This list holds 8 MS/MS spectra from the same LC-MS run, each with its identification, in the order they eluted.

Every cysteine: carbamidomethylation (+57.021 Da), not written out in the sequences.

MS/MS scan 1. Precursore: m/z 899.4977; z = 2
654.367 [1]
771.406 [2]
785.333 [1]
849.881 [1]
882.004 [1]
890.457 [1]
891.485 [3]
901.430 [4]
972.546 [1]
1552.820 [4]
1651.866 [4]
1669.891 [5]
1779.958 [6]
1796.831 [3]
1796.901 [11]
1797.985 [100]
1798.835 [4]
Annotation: 771.41 (y(14)^2), 972.55 (b(9)), 1552.82 (b(14)), 1651.87 (b(15)), 1669.89 (y(15)), 1797.99 (p)
Leading candidate: KKQTGTISQQLHSDVK 90%
PTMs: none
Chemical formula: C76H132N24O26
Monoisotopic mass: 1796.9745 Da
Mass error: +3.6 ppm
Matched intensity: 76%
From protein: Lipoprotein (D1632_13195, A0A3M7L8L6)
Position in protein: 306-321

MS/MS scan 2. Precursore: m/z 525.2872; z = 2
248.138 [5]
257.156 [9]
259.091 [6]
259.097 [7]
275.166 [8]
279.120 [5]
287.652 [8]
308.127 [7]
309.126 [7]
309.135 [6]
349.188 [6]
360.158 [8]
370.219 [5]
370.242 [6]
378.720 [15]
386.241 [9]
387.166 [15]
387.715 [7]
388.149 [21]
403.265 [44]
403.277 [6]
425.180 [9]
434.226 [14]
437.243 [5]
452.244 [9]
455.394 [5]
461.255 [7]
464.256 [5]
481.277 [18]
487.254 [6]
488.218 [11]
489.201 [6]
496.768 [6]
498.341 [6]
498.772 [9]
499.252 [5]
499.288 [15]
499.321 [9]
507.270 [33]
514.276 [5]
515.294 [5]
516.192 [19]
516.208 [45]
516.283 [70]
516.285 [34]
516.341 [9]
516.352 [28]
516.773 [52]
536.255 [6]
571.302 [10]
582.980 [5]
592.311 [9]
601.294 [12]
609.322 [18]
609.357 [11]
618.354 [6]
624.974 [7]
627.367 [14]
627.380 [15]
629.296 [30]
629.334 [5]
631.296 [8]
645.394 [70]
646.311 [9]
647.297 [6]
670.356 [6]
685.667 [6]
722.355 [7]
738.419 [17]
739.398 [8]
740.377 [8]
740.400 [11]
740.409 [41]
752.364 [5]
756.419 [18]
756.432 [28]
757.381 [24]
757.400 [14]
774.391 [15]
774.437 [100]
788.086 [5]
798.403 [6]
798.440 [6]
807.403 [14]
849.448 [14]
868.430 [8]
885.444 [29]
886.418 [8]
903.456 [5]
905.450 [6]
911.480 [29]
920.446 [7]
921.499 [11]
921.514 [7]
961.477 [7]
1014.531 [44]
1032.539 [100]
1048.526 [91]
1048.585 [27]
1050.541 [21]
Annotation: 248.14 (a(2)), 259.09 (internal-EE), 275.17 (y(2)), 370.24 (internal-IKQ), 378.72 (y(6)-18^2), 386.24 (y(3)-17), 387.17 (b(3)-18), 387.72 (y(6)^2), 388.15 (b(3)-17), 403.27 (y(3)), 452.24 (y(7)-18^2), 461.26 (y(7)^2), 498.34 (y(4)-18), 499.29 (internal-EIKQ), 499.32 (y(4)-17), 516.21 (b(4)-18), 516.28 (p-18^2), 516.35 (y(4)), 516.77 (p-17^2), 627.38 (y(5)-18), 629.30 (b(5)-18), 645.39 (y(5)), 647.30 (b(5)), 756.42 (y(6)-18), 757.38 (b(6)-18), 757.40 (y(6)-17), 774.44 (y(6)), 885.44 (b(7)-18), 886.42 (b(7)-17), 903.46 (b(7)), 921.50 (y(7))
Leading candidate: QFEEIKQK 99%
PTMs: none
Chemical formula: C47H76N12O15
Monoisotopic mass: 1048.5553 Da
Mass error: +4.3 ppm
Matched intensity: 43%
From protein: UDP-N-acetylenolpyruvoylglucosamine reductase (murB, A0A3M7LA59)
Position in protein: 248-255

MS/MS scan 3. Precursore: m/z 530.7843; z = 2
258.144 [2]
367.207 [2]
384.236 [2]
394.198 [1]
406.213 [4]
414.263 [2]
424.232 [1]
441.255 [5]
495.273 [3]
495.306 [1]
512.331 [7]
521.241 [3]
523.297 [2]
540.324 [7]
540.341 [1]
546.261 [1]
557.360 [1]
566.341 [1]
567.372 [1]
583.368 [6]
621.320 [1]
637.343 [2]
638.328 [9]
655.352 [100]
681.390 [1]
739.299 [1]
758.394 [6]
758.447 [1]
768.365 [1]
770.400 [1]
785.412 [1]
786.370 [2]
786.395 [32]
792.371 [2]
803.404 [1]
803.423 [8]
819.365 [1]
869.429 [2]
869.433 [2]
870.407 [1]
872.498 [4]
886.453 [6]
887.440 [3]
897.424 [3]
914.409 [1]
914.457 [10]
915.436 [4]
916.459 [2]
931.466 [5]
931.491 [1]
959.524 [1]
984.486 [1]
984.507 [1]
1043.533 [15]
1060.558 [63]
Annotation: 258.14 (y(2)-17), 367.21 (b(3)-17), 384.24 (b(3)), 406.21 (y(3)), 424.23 (b(4)-17), 441.26 (b(4)), 512.33 (a(5)), 521.24 (y(4)), 523.30 (b(5)-17), 540.32 (b(5)), 637.34 (b(6)-18), 638.33 (b(6)-17), 655.35 (b(6)), 758.39 (a(7)), 786.40 (b(7)), 886.45 (y(8)-18), 887.44 (y(8)-17), 897.42 (b(8)-17), 914.46 (b(8)), 1060.56 (p)
Leading candidate: RLNGVDMQK 99%
PTMs: none
Chemical formula: C43H77N15O14S
Monoisotopic mass: 1059.5495 Da
Mass error: +4.3 ppm
Matched intensity: 77%

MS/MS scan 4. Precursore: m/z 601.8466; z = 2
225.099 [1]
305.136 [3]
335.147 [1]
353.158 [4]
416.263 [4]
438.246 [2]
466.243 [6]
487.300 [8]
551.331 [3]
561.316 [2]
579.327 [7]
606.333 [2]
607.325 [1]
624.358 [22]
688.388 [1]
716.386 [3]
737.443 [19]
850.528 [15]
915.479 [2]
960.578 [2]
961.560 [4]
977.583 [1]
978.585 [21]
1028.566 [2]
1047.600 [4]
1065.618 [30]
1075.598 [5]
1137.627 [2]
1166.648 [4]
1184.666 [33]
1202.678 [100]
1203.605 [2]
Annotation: 225.10 (b(2)), 335.15 (b(3)-18), 353.16 (b(3)), 416.26 (y(4)), 438.25 (a(4)), 466.24 (b(4)), 487.30 (y(5)), 551.33 (a(5)), 561.32 (b(5)-18), 579.33 (b(5)), 624.36 (y(6)), 688.39 (a(6)), 716.39 (b(6)), 737.44 (y(7)), 850.53 (y(8)), 915.48 (b(9)), 961.56 (y(9)-17), 978.59 (y(9)), 1028.57 (b(10)), 1047.60 (y(10)-18), 1065.62 (y(10)), 1202.68 (p)
Leading candidate: HSQLLHAGAIR 99%
PTMs: none
Chemical formula: C52H87N19O14
Monoisotopic mass: 1201.6680 Da
Mass error: +8.9 ppm
Matched intensity: 83%
From protein: Phosphoribosylamine--glycine ligase (purD, A0A3M7LCL0)
Position in protein: 352-362

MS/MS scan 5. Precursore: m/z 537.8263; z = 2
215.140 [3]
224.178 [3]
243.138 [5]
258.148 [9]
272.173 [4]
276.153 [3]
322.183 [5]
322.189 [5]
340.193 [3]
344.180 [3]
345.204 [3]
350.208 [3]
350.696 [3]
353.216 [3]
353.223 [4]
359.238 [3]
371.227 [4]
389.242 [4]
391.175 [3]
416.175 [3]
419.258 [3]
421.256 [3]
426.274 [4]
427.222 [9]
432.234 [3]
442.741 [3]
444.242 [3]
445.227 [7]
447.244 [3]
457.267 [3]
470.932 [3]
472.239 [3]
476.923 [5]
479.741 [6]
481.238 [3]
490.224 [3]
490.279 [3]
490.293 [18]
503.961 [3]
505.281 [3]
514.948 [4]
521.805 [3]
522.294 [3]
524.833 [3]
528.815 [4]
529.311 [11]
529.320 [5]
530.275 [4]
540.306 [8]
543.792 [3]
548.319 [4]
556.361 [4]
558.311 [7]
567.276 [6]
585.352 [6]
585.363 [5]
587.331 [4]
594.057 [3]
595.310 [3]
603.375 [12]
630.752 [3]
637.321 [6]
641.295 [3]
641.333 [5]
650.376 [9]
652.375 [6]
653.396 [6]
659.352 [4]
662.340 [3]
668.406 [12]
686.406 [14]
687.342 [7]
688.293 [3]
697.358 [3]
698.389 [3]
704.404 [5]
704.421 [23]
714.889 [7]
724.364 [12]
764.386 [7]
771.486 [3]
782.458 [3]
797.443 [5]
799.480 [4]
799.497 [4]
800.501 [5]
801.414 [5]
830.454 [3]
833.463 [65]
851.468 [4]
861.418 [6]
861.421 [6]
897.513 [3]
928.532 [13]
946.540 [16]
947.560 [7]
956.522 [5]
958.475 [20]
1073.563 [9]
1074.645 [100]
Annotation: 224.18 (b(2)-18), 258.15 (y(2)-18), 276.15 (y(2)), 344.18 (internal-LET), 353.22 (b(3)-18), 371.23 (b(3)), 389.24 (y(3)), 445.23 (internal-ETIT), 457.27 (internal-LETI), 490.29 (y(4)), 528.82 (p-18^2), 529.31 (p-17^2), 585.36 (b(5)), 603.38 (y(5)), 668.41 (b(6)-18), 686.41 (b(6)), 704.42 (y(6)), 782.46 (b(7)-17), 799.50 (b(7)), 833.46 (y(7)), 928.53 (b(8)), 946.54 (y(8)), 1074.65 (p)
Leading candidate: KLETITIEK 99%
PTMs: none
Chemical formula: C48H87N11O16
Monoisotopic mass: 1073.6332 Da
Mass error: +4.5 ppm
Matched intensity: 49%

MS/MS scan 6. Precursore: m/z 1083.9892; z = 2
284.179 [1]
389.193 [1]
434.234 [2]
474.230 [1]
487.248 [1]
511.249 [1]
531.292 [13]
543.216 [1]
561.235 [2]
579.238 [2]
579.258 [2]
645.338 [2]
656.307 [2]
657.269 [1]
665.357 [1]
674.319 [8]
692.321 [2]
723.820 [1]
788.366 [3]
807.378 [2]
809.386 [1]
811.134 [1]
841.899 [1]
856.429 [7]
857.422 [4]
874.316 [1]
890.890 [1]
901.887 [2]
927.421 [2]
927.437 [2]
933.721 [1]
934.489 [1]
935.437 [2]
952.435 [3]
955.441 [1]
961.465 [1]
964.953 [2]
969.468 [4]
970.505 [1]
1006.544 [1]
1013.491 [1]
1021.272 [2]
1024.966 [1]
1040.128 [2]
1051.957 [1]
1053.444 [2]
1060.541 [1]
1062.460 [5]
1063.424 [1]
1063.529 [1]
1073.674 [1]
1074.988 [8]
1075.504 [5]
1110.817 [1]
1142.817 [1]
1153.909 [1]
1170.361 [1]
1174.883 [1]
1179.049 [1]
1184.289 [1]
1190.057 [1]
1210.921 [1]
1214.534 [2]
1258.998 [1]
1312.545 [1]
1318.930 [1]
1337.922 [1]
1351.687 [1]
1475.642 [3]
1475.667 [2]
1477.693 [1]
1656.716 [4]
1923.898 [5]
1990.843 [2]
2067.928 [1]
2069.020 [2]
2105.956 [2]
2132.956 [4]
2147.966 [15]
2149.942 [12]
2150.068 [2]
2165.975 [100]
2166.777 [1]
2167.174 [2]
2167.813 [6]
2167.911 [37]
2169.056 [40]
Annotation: 434.23 (y(4)), 531.29 (y(5)), 561.24 (b(5)-18), 579.24 (b(5)), 645.34 (y(6)), 674.32 (b(6)-18), 692.32 (b(6)), 856.43 (y(8)), 1074.99 (p-18^2), 1214.53 (y(11)), 1475.64 (y(13)), 1923.90 (y(17))
Leading candidate: ENAYTINFEDNPNNPGTTR 90%
PTMs: none
Chemical formula: C91H135N27O35
Monoisotopic mass: 2165.9614 Da
Mass error: +1.1 ppm
Matched intensity: 15%
From protein: TonB-dependent receptor (D1632_01795, A0A3M7LGM1)
Position in protein: 738-756

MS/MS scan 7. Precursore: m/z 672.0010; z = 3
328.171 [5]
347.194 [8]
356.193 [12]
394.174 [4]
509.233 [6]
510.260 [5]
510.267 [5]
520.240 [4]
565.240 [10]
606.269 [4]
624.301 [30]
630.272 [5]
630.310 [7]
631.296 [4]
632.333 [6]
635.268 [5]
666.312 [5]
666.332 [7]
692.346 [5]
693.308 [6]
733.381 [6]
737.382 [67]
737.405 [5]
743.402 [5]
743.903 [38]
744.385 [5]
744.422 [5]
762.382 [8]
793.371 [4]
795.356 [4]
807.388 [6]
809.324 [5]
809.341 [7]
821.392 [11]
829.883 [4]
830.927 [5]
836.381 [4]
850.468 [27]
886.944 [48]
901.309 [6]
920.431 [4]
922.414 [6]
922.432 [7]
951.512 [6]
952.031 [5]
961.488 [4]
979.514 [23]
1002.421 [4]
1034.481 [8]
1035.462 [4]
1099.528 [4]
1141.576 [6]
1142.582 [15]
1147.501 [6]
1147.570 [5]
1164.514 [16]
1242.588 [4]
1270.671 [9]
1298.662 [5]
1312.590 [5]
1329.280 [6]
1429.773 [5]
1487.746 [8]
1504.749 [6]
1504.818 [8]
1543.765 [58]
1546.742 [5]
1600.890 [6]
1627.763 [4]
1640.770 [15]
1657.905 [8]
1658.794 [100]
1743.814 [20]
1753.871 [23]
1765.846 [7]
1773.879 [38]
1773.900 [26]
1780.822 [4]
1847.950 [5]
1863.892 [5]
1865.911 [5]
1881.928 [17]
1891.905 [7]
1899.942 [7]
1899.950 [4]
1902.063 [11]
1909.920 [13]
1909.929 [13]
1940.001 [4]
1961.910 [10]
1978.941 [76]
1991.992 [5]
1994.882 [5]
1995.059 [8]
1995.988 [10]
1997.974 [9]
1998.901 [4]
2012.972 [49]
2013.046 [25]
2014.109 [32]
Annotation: 347.19 (y(3)), 356.19 (b(3)), 509.23 (b(9)-18^2), 510.26 (y(4)), 520.24 (internal-LNYE), 624.30 (y(5)), 737.38 (y(6)), 821.39 (y(14)-17^2), 850.47 (y(7)), 961.49 (y(8)-18), 979.51 (y(8)), 1035.46 (b(9)), 1142.58 (y(9)), 1147.50 (b(10)-17), 1164.51 (b(10)), 1270.67 (y(10)), 1504.75 (b(13)), 1543.77 (y(13)), 1640.77 (y(14)-18), 1658.79 (y(14)), 1753.87 (y(15)-18), 1881.93 (y(16)-18), 1899.94 (y(16))
Leading candidate: NQLDGTDKYEILNYEAK 99%
PTMs: none
Chemical formula: C88H136N22O32
Monoisotopic mass: 2012.9691 Da
Mass error: +6.0 ppm
Matched intensity: 38%

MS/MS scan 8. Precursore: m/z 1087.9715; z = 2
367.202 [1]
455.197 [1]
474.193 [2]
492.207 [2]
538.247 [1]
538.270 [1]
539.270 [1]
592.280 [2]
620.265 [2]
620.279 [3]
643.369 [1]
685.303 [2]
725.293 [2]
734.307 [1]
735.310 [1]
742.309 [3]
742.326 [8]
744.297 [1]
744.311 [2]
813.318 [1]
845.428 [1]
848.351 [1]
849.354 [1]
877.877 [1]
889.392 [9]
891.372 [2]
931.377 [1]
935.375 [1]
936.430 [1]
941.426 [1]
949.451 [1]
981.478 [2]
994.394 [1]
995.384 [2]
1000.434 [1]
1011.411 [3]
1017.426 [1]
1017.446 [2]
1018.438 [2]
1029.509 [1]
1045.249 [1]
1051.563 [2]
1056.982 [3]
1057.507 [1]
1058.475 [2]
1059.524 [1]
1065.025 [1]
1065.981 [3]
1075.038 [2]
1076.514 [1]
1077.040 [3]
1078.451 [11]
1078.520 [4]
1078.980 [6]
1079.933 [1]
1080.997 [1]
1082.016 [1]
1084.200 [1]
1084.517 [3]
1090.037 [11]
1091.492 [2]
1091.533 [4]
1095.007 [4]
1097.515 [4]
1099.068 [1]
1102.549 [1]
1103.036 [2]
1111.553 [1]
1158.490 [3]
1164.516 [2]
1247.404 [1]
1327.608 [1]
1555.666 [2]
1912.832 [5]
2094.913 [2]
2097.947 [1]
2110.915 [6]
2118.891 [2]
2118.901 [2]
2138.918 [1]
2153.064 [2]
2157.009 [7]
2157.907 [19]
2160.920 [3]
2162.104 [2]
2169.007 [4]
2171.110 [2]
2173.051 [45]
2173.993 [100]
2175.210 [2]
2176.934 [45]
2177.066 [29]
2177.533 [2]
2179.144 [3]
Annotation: 367.20 (y(3)), 474.19 (b(5)-18), 492.21 (b(5)), 538.27 (y(5)), 620.27 (b(6)), 685.30 (y(6)), 725.29 (y(7)-17), 734.31 (b(7)), 742.33 (y(7)), 848.35 (b(8)), 877.88 (y(15)^2), 889.39 (y(8)), 994.39 (b(9)-17), 1000.43 (y(9)-17), 1011.41 (b(9)), 1017.45 (y(9)), 1078.98 (p-18^2), 1158.49 (b(10)), 1164.52 (y(10)), 1555.67 (y(13)), 1912.83 (y(17))
Leading candidate: FDGTAQNNYFQFGM[Oxidation]GNYGK 90%
PTMs: oxidation on M14
Chemical formula: C97H131N25O31S
Monoisotopic mass: 2173.9164 Da
Mass error: +5.6 ppm
Matched intensity: 12%

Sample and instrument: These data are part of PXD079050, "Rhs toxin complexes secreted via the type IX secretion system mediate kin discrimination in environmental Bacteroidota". The biological material was derived from Chryseobacterium nematophagum. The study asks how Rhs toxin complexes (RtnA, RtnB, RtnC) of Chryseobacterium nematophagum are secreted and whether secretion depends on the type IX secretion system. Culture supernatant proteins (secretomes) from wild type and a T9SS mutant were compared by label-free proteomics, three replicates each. Conditions of this sample: material: culture supernatant (secreted proteins); time: overnight culture; extract: TCA precipitation. The protein sample was treated with trypsin for digestion. The mass spectrometer was timsTOF HT.